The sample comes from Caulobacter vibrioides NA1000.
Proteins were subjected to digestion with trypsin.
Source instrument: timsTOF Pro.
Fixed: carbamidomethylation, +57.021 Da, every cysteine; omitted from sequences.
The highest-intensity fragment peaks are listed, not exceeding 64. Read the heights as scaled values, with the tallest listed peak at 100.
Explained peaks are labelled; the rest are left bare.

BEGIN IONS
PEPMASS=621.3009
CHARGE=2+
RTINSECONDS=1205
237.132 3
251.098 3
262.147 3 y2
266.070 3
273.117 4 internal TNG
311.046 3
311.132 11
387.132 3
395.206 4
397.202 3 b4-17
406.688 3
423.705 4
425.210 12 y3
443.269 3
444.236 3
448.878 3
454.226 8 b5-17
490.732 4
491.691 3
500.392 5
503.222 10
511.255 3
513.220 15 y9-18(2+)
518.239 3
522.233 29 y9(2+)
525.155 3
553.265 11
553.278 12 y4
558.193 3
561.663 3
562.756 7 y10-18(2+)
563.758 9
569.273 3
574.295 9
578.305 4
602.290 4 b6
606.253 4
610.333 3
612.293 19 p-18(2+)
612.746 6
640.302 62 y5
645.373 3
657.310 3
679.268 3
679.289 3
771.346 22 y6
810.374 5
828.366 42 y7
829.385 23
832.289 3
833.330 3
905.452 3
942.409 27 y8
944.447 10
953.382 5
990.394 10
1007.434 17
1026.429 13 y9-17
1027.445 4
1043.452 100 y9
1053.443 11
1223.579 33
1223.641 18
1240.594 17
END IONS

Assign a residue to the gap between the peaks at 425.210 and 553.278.
The gap comes to 128.068. The residue that fits is glutamine (Q), residue mass 128.059.

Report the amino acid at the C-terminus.
It is arginine (R).

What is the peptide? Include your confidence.
* VVTNGMSQYSR [firm, 99%]

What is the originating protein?
FAD-dependent dehydrogenase (CCNA_01490, A0A0H3C7H0), residues 356 to 366.

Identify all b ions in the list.
b6.